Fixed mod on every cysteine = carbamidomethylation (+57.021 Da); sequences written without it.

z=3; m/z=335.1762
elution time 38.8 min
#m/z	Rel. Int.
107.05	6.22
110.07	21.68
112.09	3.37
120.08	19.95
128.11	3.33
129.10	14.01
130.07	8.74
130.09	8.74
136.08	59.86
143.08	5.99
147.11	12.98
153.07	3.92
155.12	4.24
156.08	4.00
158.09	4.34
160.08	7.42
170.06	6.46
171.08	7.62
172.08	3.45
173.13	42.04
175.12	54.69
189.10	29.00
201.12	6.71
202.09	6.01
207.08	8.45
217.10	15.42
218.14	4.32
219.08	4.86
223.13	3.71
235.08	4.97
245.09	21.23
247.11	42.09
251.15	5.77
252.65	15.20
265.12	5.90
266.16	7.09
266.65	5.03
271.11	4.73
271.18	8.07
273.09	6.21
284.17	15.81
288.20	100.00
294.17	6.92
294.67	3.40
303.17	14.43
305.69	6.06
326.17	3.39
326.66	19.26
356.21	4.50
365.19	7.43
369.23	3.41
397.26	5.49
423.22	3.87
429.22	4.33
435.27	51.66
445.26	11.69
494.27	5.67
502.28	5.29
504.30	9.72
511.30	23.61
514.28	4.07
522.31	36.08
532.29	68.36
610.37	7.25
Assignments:
y1 +K 147.11
y2 +H 284.17
y3 +L 397.26
y4 +N 511.30
y5 +V 610.37
y5^2+ 305.69
y6^2+ +T 356.21
b7^2+ 429.22
y1-H2O 129.10
y1-NH3 130.09
y2-H2O 266.16
y4-NH3 494.27
a2 265.12
Imm-H 110.07
Imm-Y 136.08
Putative peptide: EYTVNLHK (0.90)
Mass error: -6.6 ppm; Matched intensity: 22%; Cleavages seen: 6 of 7; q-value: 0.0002; Taxon: Bombyx mori; Order taken from the database: E1-Y2

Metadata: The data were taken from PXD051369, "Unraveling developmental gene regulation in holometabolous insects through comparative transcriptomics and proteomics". Source species: Bombyx mori. Conditions of this sample: material: whole animal; time: pupa, day 3 post-pupation; stage: pupa. The digesting enzyme was trypsin. Instrument: Orbitrap Exploris 480, HCD.